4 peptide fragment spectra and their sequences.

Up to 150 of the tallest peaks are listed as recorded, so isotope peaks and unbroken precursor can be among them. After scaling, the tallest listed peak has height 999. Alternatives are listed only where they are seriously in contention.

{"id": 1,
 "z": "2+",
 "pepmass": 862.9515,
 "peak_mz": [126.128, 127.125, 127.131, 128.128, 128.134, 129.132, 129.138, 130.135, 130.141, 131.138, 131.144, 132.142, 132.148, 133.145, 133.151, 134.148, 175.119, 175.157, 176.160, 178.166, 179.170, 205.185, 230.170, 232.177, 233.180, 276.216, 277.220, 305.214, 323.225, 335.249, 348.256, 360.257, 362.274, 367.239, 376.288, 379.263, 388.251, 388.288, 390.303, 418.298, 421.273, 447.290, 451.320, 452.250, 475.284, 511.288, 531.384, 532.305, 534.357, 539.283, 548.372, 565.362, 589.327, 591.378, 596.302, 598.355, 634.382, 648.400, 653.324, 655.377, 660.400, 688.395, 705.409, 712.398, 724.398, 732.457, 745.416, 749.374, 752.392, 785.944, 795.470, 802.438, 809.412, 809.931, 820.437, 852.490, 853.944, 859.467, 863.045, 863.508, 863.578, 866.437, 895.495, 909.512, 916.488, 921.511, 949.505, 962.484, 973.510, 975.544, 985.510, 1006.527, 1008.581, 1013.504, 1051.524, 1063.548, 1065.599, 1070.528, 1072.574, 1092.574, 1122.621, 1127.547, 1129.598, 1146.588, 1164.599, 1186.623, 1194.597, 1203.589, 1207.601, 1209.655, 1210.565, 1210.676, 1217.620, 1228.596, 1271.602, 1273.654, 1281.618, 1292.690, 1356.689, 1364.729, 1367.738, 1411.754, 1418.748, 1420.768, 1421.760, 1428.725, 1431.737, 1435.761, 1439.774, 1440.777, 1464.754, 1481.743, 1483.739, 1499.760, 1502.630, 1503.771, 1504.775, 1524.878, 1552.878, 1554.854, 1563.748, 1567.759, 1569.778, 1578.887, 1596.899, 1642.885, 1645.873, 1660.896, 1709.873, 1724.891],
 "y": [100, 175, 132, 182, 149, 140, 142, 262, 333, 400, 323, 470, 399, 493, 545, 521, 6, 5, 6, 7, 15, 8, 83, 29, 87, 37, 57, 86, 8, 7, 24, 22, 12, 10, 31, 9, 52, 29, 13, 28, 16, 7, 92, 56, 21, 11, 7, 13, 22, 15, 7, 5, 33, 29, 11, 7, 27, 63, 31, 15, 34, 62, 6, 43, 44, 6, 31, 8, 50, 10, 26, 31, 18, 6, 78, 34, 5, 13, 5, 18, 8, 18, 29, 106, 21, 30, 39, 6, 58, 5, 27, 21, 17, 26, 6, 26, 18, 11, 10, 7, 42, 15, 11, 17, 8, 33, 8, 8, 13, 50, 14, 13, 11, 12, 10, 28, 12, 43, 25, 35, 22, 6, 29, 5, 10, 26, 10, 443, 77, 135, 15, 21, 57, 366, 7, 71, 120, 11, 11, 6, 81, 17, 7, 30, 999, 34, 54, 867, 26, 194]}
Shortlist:
1. [+304.2071]-M[+15.9949]SGGVGGFGGM[+15.9949]K[+304.2071] | 0.90
Calculated mass: 1723.8883 Da
From protein: Myelin expression factor 2 isoform X2 (MYEF2, A0A9F2R6I2)
Position in protein: 217-228
Ion assignments: 133.151: reporter ion, 134.148: reporter ion, 133.145: reporter ion, 132.142: reporter ion, 131.138: reporter ion, 132.148: reporter ion, 130.141: reporter ion, 131.144: reporter ion, 130.135: reporter ion, 1724.891: p, 128.128: reporter ion, 127.125: reporter ion, 128.134: reporter ion, 129.138: reporter ion, 129.132: reporter ion, 127.131: reporter ion, 909.512: y7-CH4SO, 126.128: reporter ion, 451.320: y1, 305.214: tag ion, 648.400: y4-CH4SO, 688.395: b5-CH4SO, 973.510: y7, 452.250: b1, 1209.655: y11-CH4SO, 752.392: b5, 724.398: a5, 712.398: y4, 1122.621: y10-CH4SO, 949.505: b8-CH4SO, 852.490: y6-CH4SO, 1186.623: y10, 589.327: b4-CH4SO, 802.438: b7-CH4SO, 745.416: b6-CH4SO, 653.324: b4, 591.378: y3-CH4SO, 1273.654: y11, 985.510: a8, 1013.504: b8, 1063.548: b10-CH4SO, 795.470: y5-CH4SO, 534.357: y2-CH4SO, 916.488: y6, 475.284: b2-CH4SO, 1006.527: b9-CH4SO, 866.437: b7, 1065.599: y9-CH4SO, 809.412: b6, 1008.581: y8-CH4SO, 539.283: b2, 655.377: y3, 1127.547: b10, 532.305: b3-CH4SO, 859.467: y5, 1129.598: y9, 511.288: a2, 596.302: b3, 1070.528: b9, 1072.574: y8, 598.355: y2, 853.944: p-H2O 2+

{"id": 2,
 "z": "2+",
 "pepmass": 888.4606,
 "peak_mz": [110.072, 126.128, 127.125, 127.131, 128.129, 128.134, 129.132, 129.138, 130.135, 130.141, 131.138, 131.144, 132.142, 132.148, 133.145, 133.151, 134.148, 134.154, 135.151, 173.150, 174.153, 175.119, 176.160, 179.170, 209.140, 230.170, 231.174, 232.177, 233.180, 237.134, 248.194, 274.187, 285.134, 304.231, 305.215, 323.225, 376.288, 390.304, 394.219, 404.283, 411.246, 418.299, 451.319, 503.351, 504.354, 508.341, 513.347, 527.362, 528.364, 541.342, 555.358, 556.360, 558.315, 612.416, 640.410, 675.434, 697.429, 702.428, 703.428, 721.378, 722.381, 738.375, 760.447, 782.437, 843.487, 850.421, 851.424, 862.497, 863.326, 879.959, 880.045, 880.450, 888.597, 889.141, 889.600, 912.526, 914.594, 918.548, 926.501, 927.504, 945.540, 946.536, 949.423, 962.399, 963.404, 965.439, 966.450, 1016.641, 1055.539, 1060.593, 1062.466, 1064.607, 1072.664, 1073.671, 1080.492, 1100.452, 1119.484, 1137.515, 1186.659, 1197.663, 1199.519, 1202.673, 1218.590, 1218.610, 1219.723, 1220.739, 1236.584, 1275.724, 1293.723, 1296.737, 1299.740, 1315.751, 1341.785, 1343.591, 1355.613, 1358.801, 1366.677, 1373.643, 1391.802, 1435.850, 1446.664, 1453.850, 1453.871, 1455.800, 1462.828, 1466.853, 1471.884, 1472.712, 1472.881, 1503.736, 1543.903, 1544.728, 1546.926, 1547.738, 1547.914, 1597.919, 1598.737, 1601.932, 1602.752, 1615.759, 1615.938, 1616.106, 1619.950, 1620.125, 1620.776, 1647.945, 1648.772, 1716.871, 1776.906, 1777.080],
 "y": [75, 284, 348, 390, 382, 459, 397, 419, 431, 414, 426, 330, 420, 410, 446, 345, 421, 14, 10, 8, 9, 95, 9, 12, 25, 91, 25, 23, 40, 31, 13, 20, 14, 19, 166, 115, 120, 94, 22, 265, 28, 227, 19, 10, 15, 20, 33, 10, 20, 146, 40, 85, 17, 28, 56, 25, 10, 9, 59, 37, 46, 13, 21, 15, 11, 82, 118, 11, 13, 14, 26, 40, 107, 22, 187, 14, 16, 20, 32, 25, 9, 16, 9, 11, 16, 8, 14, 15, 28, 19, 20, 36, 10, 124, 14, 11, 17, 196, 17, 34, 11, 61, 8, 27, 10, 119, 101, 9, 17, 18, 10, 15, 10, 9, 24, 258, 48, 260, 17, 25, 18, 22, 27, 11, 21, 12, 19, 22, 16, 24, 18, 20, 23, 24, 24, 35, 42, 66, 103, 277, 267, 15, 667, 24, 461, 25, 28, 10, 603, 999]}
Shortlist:
1. [+304.2071]-VHVGNDEYFHVR | 0.90
Calculated mass: 1774.9076 Da
From protein: Cystatin-B-like (LOC103061292, A0A9F2WHA7)
Position in protein: 118-129
Ion assignments: 128.134: reporter ion, 133.145: reporter ion, 130.135: reporter ion, 131.138: reporter ion, 134.148: reporter ion, 132.142: reporter ion, 129.138: reporter ion, 130.141: reporter ion, 132.148: reporter ion, 129.132: reporter ion, 127.131: reporter ion, 128.129: reporter ion, 127.125: reporter ion, 133.151: reporter ion, 131.144: reporter ion, 126.128: reporter ion, 404.283: b1, 305.215: tag ion, 541.342: b2, 376.288: a1, 175.119: y1, 850.421: y6, 110.072: immonium H, 640.410: b3, 721.378: y5, 513.347: a2, 926.501: b6, 612.416: a3, 1055.539: b7, 411.246: y3, 1218.610: b8, 927.504: b6 M+1, 1355.613: y11-NH3, 394.219: y3-NH3, 1062.466: y8-NH3, 274.187: y2, 1119.484: y9-NH3, 558.315: y4, 134.154: reporter ion, 135.151: reporter ion, 697.429: b4, 965.439: y7

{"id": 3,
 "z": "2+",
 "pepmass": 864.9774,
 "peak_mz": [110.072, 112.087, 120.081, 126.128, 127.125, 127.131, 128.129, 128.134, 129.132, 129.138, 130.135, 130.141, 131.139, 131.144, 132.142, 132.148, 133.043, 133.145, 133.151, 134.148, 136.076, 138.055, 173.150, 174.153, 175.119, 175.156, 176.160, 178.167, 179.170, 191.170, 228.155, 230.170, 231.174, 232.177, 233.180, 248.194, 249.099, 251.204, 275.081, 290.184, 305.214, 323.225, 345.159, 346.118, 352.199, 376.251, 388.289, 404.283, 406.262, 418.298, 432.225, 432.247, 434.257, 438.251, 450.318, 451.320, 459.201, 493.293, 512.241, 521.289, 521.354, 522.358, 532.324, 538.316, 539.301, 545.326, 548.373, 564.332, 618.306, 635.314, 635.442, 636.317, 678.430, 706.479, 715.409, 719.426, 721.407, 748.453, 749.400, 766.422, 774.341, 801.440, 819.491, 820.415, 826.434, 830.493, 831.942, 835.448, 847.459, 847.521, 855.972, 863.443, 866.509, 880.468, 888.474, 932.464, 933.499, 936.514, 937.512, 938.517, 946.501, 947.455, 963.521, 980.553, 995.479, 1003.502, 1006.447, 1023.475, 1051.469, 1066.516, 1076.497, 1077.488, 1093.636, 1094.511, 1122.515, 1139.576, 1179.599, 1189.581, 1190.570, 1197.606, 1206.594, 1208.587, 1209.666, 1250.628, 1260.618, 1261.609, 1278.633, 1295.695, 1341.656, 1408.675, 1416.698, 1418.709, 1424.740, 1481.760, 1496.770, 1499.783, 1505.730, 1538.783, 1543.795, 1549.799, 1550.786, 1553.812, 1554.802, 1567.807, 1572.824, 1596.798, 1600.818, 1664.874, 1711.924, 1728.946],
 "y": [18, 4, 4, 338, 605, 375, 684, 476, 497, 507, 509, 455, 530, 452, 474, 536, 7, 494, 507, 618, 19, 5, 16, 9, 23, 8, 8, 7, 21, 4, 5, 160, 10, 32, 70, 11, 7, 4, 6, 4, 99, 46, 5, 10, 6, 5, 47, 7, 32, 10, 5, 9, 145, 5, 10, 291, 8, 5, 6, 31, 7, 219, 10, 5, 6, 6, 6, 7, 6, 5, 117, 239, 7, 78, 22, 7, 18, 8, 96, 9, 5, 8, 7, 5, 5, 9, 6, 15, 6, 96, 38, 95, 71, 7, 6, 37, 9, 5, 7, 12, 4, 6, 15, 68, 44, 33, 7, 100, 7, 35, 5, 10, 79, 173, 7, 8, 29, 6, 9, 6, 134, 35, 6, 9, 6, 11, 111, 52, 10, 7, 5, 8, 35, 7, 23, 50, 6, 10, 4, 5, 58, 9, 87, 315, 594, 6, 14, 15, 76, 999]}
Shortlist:
1. [+304.2071]-ESDLNC[+57.0215]ALAK[+304.2071] | 0.99
Calculated mass: 1727.9373 Da
From protein: Lamin-B1 (LMNB1, A0A9F5IP76)
Position in protein: 127-136
Ion assignments: 1728.946: p, 128.129: reporter ion, 134.148: reporter ion, 127.125: reporter ion, 132.148: reporter ion, 131.139: reporter ion, 130.135: reporter ion, 129.138: reporter ion, 133.151: reporter ion, 129.132: reporter ion, 133.145: reporter ion, 128.134: reporter ion, 132.142: reporter ion, 130.141: reporter ion, 131.144: reporter ion, 127.131: reporter ion, 126.128: reporter ion, 451.320: y1, 636.317: b3, 522.358: y2, 1094.511: b7, 434.257: b1, 635.442: y3, 1278.633: b9, 1023.475: b6, 305.214: tag ion, 749.400: b4, 1093.636: y7, 706.479: y4, 980.553: y6, 1295.695: y9, 995.479: a6, 855.972: p-H2O 2+, 1066.516: a7, 406.262: a1, 521.289: b2, 721.407: a4, 963.521: y6-NH3, 1261.609: b9-NH3, 346.118: NC[+57.0215]A internal, 1077.488: b7-NH3, 1190.570: b8-NH3, 459.201: LNC[+57.0215]A internal, 133.043: immonium C(cam), 1006.447: b6-NH3, 1189.581: b8-H2O, 618.306: b3-H2O, 1260.618: b9-H2O, 1076.497: b7-H2O, 345.159: C[+57.0215]AL internal, 493.293: a2

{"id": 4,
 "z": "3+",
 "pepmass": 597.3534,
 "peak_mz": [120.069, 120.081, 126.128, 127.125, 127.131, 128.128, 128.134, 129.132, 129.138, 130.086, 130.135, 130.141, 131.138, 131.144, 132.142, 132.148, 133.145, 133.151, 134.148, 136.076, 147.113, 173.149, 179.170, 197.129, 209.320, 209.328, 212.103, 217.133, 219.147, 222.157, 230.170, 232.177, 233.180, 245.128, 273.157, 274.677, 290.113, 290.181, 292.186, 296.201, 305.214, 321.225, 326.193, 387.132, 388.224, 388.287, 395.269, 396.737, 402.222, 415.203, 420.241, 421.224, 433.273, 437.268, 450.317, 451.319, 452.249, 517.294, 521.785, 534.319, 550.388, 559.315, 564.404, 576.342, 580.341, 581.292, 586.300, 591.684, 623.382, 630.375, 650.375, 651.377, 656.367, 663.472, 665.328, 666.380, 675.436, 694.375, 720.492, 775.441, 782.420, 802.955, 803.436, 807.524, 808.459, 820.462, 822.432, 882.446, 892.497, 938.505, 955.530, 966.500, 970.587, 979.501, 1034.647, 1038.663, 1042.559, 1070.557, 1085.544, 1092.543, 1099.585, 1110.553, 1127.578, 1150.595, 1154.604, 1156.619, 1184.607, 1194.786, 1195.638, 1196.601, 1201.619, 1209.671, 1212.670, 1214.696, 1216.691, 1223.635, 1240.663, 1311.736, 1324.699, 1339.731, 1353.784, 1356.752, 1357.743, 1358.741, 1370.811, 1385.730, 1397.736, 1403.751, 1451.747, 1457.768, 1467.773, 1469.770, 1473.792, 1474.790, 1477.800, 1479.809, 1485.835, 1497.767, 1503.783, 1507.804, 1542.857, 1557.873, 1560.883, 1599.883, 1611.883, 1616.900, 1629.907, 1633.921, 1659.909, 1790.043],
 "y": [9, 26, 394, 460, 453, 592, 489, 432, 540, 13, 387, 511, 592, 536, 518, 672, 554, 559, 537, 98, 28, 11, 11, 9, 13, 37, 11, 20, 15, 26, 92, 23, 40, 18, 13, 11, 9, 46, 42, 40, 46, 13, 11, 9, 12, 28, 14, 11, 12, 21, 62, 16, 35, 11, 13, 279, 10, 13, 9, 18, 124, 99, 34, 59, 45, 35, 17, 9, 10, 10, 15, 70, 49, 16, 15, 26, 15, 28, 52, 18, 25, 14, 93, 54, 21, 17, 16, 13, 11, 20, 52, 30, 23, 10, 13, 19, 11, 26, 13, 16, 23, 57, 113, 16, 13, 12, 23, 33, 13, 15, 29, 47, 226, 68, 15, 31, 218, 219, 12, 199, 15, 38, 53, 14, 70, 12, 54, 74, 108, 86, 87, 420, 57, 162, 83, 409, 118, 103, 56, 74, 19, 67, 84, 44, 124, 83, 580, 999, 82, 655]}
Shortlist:
1. [+304.2071]-DRPFYSGLVK[+304.2071] | 0.99
Calculated mass: 1789.0384 Da
From protein: Nucleoside diphosphate kinase (LOC103059065, A0A9F2NHJ4)
Position in protein: 58-67
Ion assignments: 132.148: reporter ion, 1790.043: p, 128.128: reporter ion, 131.138: reporter ion, 133.151: reporter ion, 133.145: reporter ion, 129.138: reporter ion, 134.148: reporter ion, 131.144: reporter ion, 132.142: reporter ion, 130.141: reporter ion, 128.134: reporter ion, 127.125: reporter ion, 127.131: reporter ion, 129.132: reporter ion, 126.128: reporter ion, 130.135: reporter ion, 451.319: y1, 1212.670: a8, 1311.736: a9, 1240.663: b8, 1339.731: b9, 550.388: y2, 1127.578: b7, 559.315: b2-NH3, 136.076: immonium Y, 803.436: b4-NH3, 1370.811: y9, 420.241: b1, 576.342: b2, 1110.553: b7-NH3, 807.524: y5, 720.492: y4, 656.367: b3-NH3, 305.214: tag ion, 1223.635: b8-NH3, 966.500: b5-NH3, 1070.557: b6, 120.081: immonium F, 970.587: y6, 1099.585: a7, 820.462: b4, 663.472: y3, 1353.784: y9-NH3, 665.328: PFYSGL internal, 402.222: b4-NH3 2+, 1042.559: a6

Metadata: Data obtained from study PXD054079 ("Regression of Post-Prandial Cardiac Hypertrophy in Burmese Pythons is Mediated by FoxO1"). The material is from Python bivittatus. The proteins underwent trypsin digestion. Instrument | Q Exactive HF-X. The software merged each recognised isotope cluster into one peak at charge 1.